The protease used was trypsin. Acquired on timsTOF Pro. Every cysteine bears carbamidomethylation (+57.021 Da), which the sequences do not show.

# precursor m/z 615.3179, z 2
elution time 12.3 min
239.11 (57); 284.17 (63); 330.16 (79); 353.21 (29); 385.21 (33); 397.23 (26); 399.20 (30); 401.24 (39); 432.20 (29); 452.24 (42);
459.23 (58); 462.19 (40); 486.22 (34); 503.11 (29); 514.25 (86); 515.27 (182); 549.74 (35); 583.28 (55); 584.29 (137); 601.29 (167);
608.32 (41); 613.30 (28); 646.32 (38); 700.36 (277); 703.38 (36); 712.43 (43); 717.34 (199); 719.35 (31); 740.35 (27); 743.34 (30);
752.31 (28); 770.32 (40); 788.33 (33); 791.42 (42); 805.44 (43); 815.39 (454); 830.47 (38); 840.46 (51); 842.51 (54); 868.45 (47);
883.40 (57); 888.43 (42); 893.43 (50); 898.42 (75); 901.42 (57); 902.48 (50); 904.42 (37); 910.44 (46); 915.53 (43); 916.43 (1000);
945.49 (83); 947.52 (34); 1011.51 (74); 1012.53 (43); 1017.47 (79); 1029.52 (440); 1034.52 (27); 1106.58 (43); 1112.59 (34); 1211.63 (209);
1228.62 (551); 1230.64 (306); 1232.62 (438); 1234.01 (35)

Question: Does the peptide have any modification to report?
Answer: No modification to report.

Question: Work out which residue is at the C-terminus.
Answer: Lysine (K)

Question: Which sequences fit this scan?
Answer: SLITDVSETHK
Conf.: firm
Not ruled out: none in contention

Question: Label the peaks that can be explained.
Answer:
| m/z | ion |
|---|---|
| 239.11 | internal TH |
| 284.17 | y2 |
| 330.16 | internal ITD |
| 385.21 | y3 |
| 515.27 | y9²⁺ |
| 583.28 | y5-H2O |
| 601.29 | y5 |
| 700.36 | y6 |
| 815.39 | y7 |
| 898.42 | y8-H2O |
| 916.43 | y8 |
| 1011.51 | y9-H2O |
| 1029.52 | y9 |

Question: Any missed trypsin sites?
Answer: Zero missed sites.